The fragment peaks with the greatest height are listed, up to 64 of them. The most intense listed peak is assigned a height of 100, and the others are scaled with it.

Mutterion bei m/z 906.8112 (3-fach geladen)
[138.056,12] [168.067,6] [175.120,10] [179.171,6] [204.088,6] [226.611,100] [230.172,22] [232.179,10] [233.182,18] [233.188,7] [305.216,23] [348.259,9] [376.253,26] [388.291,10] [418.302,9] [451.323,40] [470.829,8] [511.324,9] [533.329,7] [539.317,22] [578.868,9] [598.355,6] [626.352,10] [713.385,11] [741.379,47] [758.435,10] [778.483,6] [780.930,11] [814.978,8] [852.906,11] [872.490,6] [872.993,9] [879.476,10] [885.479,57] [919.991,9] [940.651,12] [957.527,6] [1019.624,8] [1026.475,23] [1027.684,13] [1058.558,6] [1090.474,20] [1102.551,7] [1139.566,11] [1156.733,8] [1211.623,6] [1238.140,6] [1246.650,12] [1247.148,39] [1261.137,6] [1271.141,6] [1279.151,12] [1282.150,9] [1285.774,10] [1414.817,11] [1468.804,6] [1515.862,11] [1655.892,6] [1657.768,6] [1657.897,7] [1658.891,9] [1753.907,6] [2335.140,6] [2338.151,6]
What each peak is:
ion	m/z
y_1+	451.323
y_3+	940.651
y_3++	470.829
y_4+	1027.684
y_5+	1156.733
y_5++	578.868
y_6+	1285.774
y_7+	1414.817
y_8+	1515.862
y_8++	758.435
y_9++	814.978
y_10++	872.490
b_1+	376.253
b_2+	539.317
b_3+	626.352
b_4+	741.379
b_7+	1090.474
b_7-CH4SO+	1026.475
b_8-CH4SO+	1139.566
a_1+	348.259
a_2+	511.324
a_3+	598.355
a_4+	713.385
precursor-CH4SO+++	885.479
cleaved tag	305.216
y_10++ isotope	872.993
Possible sequences: {"[+304.2071]-AYSDM[+15.9949]SDLTEEESGK[+304.2071]K[+304.2071]": 0.99}
Elemental formula: C97[13C]21H191N21[15N]6O42S
Calculated mass: 2717.3887 Da
Precursor error: +8.5 ppm
Cleavages seen: 13 of 15
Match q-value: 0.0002
Protein match: Regulator of microtubule dynamics protein 3 (Rmdn3, Q3UJU9)
Position in protein: 284-299
Protein's organism: Mus musculus
Order not fixed by the main ion series: M5-S6, G14-K15

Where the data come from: Organism(s): Mus musculus. Sample conditions: run type: fraction series; material: neocortex; fraction: basic pH fraction 54. Cleavage enzyme: trypsin. Instrument: Orbitrap Exploris 480; fragmentation: HCD.